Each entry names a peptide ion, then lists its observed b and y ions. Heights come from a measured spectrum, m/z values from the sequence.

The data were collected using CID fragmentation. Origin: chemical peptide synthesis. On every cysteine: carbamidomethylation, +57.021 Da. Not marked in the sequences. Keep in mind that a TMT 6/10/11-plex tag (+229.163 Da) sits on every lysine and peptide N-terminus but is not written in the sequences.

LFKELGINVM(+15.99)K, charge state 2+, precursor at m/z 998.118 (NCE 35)
343.254 19 b1
376.276 39 y1
490.323 19 b2
523.311 25 y2
545.357 2 b5²⁺
573.868 5 b6²⁺
622.380 12 y3
630.410 3 b7²⁺
687.431 22 b8²⁺
736.422 60 y4
736.966 26 b9²⁺
753.460 13 y9²⁺
810.483 12 b10²⁺
826.994 57 y10²⁺
847.581 52 b3
849.507 15 y5
906.528 61 y6
976.623 96 b4
1019.612 38 y7
1089.707 88 b5
1146.729 40 b6
1148.655 39 y8
1259.813 100 b7
1373.856 44 b8
1472.924 88 b9
1505.913 18 y9
1619.959 31 b10
1652.981 25 y10

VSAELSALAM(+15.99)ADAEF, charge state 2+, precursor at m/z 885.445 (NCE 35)
295.129 3 y2
329.239 5 b1
366.166 1 y3
416.271 3 b2
481.193 5 y4
487.308 6 b3
552.230 9 y5
616.350 15 b4
699.265 25 y6
729.434 53 b5
770.303 57 y7
816.466 30 b6
887.504 8 b7
954.424 11 y9
1000.588 100 b8
1041.456 19 y10
1071.625 65 b9
1154.540 5 y11
1218.660 39 b10
1283.582 4 y12
1289.697 15 b11
1354.620 1 y13
1404.724 8 b12
1441.651 4 y14
1475.761 11 b13

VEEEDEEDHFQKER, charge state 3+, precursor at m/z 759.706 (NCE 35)
329.239 3 b1
458.281 6 b2
468.777 3 y5²⁺
537.306 100 y6²⁺
587.324 6 b3
594.820 17 y7²⁺
659.341 12 y8²⁺
661.419 3 y3
671.286 4 b9²⁺
716.366 8 b4
723.862 26 y9²⁺
744.820 3 b10²⁺
781.376 3 y10²⁺
789.478 3 y4
808.849 1 b11²⁺
831.393 28 b5
845.897 3 y11²⁺
910.418 6 y12²⁺
936.546 4 y5
960.436 8 b6
974.940 10 y13²⁺
987.478 2 b12²⁺
1052.000 33 b13²⁺
1073.605 3 y6
1089.479 7 b7
1204.505 46 b8

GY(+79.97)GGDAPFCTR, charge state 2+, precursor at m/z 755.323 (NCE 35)
276.167 5 y2
287.192 6 b1
376.181 8 y6²⁺
436.197 16 y3
462.206 1 y8²⁺
530.221 16 b2
583.266 14 y4
587.243 17 b3
644.264 35 b4
680.318 100 y5
751.356 23 y6
759.291 41 b5
830.328 90 b6
866.383 8 y7
923.404 13 y8
927.381 3 b7
980.425 9 y9
1074.449 19 b8
1223.455 5 y10
1234.480 6 b9
1335.528 6 b10

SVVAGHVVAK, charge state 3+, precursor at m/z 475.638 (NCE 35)
390.732 100 b6²⁺
440.266 69 b7²⁺
447.313 28 y2
489.800 13 b8²⁺
515.339 1 b3
525.319 9 b9²⁺
546.381 57 y3
586.376 3 b4
643.398 17 b5
645.450 15 y4
780.457 4 b6

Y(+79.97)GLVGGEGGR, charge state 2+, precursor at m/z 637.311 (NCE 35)
232.140 3 y2
238.117 2 y5²⁺
289.162 56 y3
401.214 2 y9²⁺
418.204 10 y4
473.200 21 b1
475.226 20 y5
530.221 13 b2
532.247 75 y6
631.316 16 y7
643.305 24 b3
742.374 100 b4
744.400 10 y8
799.395 31 b5
801.421 28 y9
856.417 20 b6
985.459 89 b7
1042.481 17 b8
1099.502 22 b9

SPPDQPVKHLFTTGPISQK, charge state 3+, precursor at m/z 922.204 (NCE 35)
317.202 10 b1
376.276 10 y1
401.255 1 y5²⁺
504.334 3 y2
591.366 10 y3
604.348 1 y9²⁺
626.335 53 b4
654.390 14 b8²⁺
660.890 1 y10²⁺
704.450 2 y4
722.919 23 b9²⁺
729.419 3 y11²⁺
754.393 7 b5
779.461 29 b10²⁺
801.503 17 y5
851.446 3 b6
852.995 12 b11²⁺
858.525 100 y6
903.519 10 b12²⁺
908.048 9 y12²⁺
950.514 2 b7
954.043 4 b13²⁺
959.572 11 y7
982.554 10 b14²⁺
1006.109 16 y14²⁺
1031.080 2 b15²⁺
1060.620 23 y8
1070.138 35 y15²⁺
1087.622 5 b16²⁺
1127.652 3 y16²⁺
1131.138 2 b17²⁺
1176.178 3 y17²⁺
1195.168 4 b18²⁺
1207.688 21 y9
1224.704 56 y18²⁺
1307.772 3 b8
1320.772 7 y10
1457.831 5 y11

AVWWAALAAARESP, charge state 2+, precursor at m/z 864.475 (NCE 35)
301.207 45 b1
400.276 68 b2
488.246 6 y4
559.283 16 y5
586.355 66 b3
630.321 23 y6
698.906 55 b11²⁺
701.358 41 y7
714.375 8 y13²⁺
763.427 69 b12²⁺
772.434 64 b4
806.943 89 b13²⁺
814.442 36 y8
843.471 50 b5
885.479 51 y9
914.509 72 b6
956.516 96 y10
1027.593 47 b7
1098.630 38 b8
1142.595 99 y11
1169.667 19 b9
1240.704 9 b10
1328.675 100 y12
1427.743 40 y13
1525.848 1 b12
1612.880 1 b13

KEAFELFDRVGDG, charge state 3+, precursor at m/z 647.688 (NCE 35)
248.088 4 y3
294.218 7 b1²⁺
358.739 37 b2²⁺
394.258 15 b3²⁺
467.792 19 b4²⁺
503.257 30 y5
504.243 11 y9²⁺
532.313 100 b5²⁺
577.777 4 y10²⁺
587.428 7 b1
588.855 56 b6²⁺
613.296 7 y11²⁺
618.284 15 y6
662.389 15 b7²⁺
716.471 4 b2
719.903 85 b8²⁺
765.353 19 y7
797.953 4 b9²⁺
847.488 7 b10²⁺
875.998 7 b11²⁺
878.437 15 y8
1007.479 7 y9
1154.548 7 y10
1225.585 7 y11

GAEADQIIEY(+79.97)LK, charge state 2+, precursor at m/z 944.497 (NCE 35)
287.192 3 b1
358.229 9 b2
376.276 39 y1
487.271 22 b3
489.360 13 y2
544.304 1 y6²⁺
558.308 11 b4
608.333 1 y7²⁺
665.846 4 y8²⁺
673.335 100 b5
701.365 3 y9²⁺
732.389 23 y3
765.886 3 y10²⁺
801.394 36 b6
861.432 9 y4
914.478 54 b7
974.516 43 y5
1027.562 30 b8
1087.600 16 y6
1156.605 22 b9
1215.659 4 y7
1330.686 12 y8
1399.634 11 b10
1401.723 15 y9
1512.719 22 b11
1530.765 5 y10
1601.802 2 y11